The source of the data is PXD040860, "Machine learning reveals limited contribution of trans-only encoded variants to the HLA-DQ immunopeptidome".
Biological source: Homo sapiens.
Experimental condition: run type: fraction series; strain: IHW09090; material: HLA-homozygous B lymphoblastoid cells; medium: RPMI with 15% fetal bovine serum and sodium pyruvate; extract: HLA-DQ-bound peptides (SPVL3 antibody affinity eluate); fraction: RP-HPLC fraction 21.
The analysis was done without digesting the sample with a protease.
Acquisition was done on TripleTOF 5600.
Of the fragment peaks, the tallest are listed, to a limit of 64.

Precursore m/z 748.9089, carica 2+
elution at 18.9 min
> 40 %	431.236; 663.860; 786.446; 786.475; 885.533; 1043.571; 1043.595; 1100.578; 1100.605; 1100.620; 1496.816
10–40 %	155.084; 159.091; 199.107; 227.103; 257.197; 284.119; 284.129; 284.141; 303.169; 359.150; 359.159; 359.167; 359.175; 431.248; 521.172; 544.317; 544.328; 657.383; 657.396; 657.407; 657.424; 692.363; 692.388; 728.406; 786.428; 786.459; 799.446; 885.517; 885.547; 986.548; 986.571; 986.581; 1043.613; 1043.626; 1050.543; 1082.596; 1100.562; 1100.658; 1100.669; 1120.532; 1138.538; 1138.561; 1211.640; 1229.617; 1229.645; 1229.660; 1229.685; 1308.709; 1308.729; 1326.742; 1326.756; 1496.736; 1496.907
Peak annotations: y_4 at 431.236, y_5 +I at 544.317, y_6 +L at 657.407, y_7 +E at 786.446, y_8 +V at 885.517, y_9 +T at 986.571, y_10 +G at 1043.595, y_11 +G at 1100.605, y_12 +E at 1229.645, y_13++ +P at 663.860, y_14++ +G at 692.363, y_11-H2O at 1082.596, y_12-H2O at 1211.640, y_13-H2O at 1308.709, p at 1496.816
Likeliest peptide: LGPEGGTVELIQGRA
Chance of being right: 0.99
Next best: none
PTMs: none; Molecular formula: C64H109N19O22; Monoisotopic mass: 1495.7995 Da; Matched intensity: 29%; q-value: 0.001; Source protein: Endoglin (ENG, P17813); Protein positions: 497-511; Protein's organism: Homo sapiens; Order not shown by the fragments: Q12-A15